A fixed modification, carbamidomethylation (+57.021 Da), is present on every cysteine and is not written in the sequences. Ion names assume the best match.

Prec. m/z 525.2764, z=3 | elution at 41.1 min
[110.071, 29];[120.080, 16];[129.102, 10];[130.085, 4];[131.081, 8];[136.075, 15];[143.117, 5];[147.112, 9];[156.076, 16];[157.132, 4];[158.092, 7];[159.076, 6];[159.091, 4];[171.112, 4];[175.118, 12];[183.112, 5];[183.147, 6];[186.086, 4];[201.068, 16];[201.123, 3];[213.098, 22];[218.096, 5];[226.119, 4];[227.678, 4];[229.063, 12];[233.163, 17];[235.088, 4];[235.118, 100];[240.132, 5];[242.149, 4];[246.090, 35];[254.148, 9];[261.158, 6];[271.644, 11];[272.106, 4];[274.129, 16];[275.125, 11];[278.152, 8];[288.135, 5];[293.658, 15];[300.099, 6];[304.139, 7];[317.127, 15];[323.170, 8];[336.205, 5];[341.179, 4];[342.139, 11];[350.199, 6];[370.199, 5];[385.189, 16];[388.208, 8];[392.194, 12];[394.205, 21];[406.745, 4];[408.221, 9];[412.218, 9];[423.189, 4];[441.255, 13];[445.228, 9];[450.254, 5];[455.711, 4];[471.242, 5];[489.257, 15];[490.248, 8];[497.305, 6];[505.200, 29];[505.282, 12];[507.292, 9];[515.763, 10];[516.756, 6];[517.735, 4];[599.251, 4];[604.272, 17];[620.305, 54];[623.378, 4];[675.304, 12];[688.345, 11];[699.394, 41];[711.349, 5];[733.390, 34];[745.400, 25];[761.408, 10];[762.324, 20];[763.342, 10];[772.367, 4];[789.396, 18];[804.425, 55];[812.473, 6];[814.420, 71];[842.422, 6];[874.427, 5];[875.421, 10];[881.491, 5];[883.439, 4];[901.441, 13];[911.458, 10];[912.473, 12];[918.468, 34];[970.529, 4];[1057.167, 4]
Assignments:
y1 156.076
y2 213.098
y3 342.139
y4 505.200
y5 604.272
y6 675.304
y8 875.421
b2 275.125
b3 388.208
b4 489.257
b5^2 293.658
b6 699.394
b6^2 350.199
b7 812.473
b7^2 406.745
b8^2 450.254
b9 970.529
b3-H2O 370.199
b4-H2O 471.242
b8-H2O 881.491
b8-H2O^2 441.255
imm H 110.071
imm Y 136.075
Likeliest peptide: HHITPLLSAVYEGH (prob. 0.99)
Mods: none
Molecular formula: C72H108N20O20
Precursor mass error: +1.6 ppm
Intensity explained: 24%
Cleavages seen: 12 of 13
Taxon: Homo sapiens
Observed mass: 1572.807 Da

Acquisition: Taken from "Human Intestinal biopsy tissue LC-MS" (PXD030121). Sample source (organism): Homo sapiens. Proteomic analysis of colon biopsy tissue from ulcerative colitis patients, comparing responders and non-responders to infliximab, and severe versus mild disease without infliximab history. The aim is to identify candidate drug targets and predictors of non-response to infliximab. Conditions of this sample: material: colon biopsy tissue; clinical group: severe ulcerative colitis; treatment: none (no infliximab history). For digestion, trypsin was used. MS2 spectra: HCD, acquired on Orbitrap Exploris 480.